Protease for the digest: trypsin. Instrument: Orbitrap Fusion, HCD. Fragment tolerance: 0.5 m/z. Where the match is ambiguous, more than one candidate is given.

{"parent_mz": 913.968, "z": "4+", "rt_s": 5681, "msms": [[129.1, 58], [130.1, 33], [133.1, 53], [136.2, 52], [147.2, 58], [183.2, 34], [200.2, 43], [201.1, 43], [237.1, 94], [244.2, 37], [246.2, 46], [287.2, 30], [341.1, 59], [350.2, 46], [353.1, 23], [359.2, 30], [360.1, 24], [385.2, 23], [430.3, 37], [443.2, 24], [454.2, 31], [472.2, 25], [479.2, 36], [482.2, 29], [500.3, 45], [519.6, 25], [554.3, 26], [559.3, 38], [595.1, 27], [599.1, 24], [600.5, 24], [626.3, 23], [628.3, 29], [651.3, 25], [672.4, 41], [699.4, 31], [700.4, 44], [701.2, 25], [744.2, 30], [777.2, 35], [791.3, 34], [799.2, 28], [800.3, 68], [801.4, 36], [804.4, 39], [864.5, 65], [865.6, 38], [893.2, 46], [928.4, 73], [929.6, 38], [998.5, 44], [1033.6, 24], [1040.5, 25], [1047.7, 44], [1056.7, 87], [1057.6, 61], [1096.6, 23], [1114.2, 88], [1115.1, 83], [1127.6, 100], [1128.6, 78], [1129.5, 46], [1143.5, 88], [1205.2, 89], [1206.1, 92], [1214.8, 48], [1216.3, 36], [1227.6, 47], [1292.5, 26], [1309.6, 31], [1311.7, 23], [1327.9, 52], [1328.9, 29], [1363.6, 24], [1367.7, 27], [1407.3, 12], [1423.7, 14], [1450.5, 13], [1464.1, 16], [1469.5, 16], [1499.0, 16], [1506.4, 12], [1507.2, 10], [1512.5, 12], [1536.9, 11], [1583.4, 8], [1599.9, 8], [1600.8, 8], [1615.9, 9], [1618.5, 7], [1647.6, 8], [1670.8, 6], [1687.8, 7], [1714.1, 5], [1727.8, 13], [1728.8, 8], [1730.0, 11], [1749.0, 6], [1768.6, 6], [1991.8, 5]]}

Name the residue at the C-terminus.
K, lysine.

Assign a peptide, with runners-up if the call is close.
VHIEFTEGEDKISLEGPTEDVTVAQQQLEALVK (99%)

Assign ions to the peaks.
147.2 [y1], 246.2 [y2], 359.2 [y3], 430.3 [y4], 559.3 [y5], 672.4 [y6], 800.3 [y7], 928.4 [y8], 1127.6 [y10], 1327.9 [y12], 1670.8 [y15], 1464.1 [y27(2+)], 237.1 [b2], 350.2 [b3], 479.2 [b4], 626.3 [b5], 1727.8 [b15], 864.5 [b15(2+)], 893.2 [b16(2+)], 628.3 [b17(3+)], 1114.2 [b20(2+)], 1363.6 [b25(2+)], 1647.6 [b30(2+)], 129.1 [y1-H2O], 1768.6 [y32-H2O(2+)], 1047.7 [b19-H2O(2+)], 1205.2 [b22-H2O(2+)], 1056.7 [y9 or b19(2+)], 801.4 [y7 13C], 929.6 [y8 13C], 1128.6 [y10 13C], 1328.9 [y12 13C], 1728.8 [b15 13C]